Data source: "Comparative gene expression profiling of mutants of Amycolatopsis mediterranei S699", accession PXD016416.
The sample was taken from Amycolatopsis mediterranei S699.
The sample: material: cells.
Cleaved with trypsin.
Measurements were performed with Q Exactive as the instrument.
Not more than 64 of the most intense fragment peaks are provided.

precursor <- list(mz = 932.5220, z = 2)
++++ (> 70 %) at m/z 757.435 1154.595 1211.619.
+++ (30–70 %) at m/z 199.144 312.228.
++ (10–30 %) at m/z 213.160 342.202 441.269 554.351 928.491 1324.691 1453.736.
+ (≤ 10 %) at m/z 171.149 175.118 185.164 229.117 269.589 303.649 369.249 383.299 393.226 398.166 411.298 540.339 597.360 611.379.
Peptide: VVLVELGPEGNPPAVAFR
Match probability: 99%
Elemental formula: C86H138N22O24 | Calculated monoisotopic mass: 1863.0254 Da | Error: +2.2 ppm | Matched intensity: 91% | Backbone bonds with an ion: 10 of 17 | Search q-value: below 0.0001 | Protein: Uncharacterized protein (RAM_45385, A0A9R0P7A3) | Taxon: Amycolatopsis mediterranei | Neutral mass: 1863.029 Da | Order taken from the database: P8-E9, G10-N11, P12-V15, A16-F17
Explained peaks: 175.118 [y1], 393.226 [y3], 757.435 [y7], 928.491 [y9], 1154.595 [y11], 1211.619 [y12], 1324.691 [y13], 1453.736 [y14], 199.144 [b2], 312.228 [b3], 411.298 [b4], 540.339 [b5], 171.149 [a2], 383.299 [a4], 185.164 [int. VL-CO], 213.160 [int. VL], 229.117 [int. VE], 342.202 [int. LVE], 398.166 [int. PEGN], 441.269 [int. VLVE]